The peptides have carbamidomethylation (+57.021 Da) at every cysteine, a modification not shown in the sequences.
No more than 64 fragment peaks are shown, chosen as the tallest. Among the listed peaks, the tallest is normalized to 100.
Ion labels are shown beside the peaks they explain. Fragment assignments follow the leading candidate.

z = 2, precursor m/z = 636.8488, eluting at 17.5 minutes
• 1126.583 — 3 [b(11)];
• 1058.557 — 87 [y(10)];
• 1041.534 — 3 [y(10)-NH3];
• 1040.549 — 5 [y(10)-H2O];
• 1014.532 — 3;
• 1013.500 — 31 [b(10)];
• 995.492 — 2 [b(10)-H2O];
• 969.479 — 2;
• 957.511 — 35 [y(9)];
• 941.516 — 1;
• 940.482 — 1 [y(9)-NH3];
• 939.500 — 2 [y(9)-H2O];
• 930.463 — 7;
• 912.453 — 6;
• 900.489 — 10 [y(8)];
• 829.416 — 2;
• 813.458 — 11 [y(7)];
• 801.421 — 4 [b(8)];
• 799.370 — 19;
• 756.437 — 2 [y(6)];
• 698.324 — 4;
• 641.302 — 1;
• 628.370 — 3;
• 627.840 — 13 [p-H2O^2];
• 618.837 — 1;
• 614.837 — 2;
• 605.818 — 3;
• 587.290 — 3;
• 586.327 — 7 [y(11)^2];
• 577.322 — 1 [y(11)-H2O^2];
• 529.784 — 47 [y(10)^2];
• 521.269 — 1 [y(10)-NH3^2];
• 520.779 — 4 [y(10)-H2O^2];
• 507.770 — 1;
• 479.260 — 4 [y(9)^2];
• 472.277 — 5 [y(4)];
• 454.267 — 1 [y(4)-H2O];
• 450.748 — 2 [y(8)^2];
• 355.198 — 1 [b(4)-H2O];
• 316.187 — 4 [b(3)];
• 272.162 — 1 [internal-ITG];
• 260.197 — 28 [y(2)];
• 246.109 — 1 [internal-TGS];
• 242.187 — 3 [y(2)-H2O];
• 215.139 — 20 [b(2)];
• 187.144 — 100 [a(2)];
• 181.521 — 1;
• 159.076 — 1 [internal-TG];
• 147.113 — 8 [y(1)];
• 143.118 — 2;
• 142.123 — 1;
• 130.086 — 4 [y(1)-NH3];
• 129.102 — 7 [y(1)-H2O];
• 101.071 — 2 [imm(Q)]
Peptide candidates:
1. TITGSGQRPDLK 0.99
Molecular formula: C53H93N17O19 | Calculated monoisotopic mass: 1271.6834 Da | Precursor mass error: -0.2 ppm | Explained intensity: 88% | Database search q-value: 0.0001 | Neutral mass: 1271.683 Da

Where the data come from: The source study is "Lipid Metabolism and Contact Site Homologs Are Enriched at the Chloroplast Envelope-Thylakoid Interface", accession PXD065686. The origin of the sample is Lathyrus oleraceus. Sample details: material: chloroplast membrane fraction; extract: sucrose gradient membrane fraction, in-gel tryptic digest. Digestion protease: trypsin. The peptides were measured on Orbitrap Eclipse.